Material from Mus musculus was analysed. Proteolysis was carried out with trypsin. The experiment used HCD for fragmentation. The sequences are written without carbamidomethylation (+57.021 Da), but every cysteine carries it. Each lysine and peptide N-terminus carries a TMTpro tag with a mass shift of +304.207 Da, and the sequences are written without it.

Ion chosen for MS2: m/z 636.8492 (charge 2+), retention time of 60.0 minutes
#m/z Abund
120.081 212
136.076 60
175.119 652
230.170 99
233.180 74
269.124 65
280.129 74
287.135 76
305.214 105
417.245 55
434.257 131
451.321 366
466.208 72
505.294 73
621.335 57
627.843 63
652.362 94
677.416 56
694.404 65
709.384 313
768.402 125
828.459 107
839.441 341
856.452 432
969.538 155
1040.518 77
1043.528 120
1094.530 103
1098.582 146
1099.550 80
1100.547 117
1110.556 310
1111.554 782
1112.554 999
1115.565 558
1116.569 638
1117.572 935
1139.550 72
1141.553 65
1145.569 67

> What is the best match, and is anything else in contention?
- EAFGFIER: 99%

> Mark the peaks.
175.12 (y(1)), 856.45 (b(5)), 839.44 (y(7)), 709.38 (b(4)), 120.08 (imm F), 969.54 (b(6)), 1098.58 (b(7)), 434.26 (b(1)), 768.40 (y(6)), 828.46 (a(5)), 305.21 (tag ion), 652.36 (b(3)), 287.14 (y(2)-NH3), 505.29 (b(2)), 627.84 (p-H2O²⁺), 621.34 (y(5)), 417.25 (y(3))

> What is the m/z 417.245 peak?
You are looking at y(3) at m/z 417.245, which corresponds to the last 3 residues (IER), charge 1+.

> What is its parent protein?
Cold shock domain-containing protein E1 (Csde1, Q91W50), residues 195 to 202.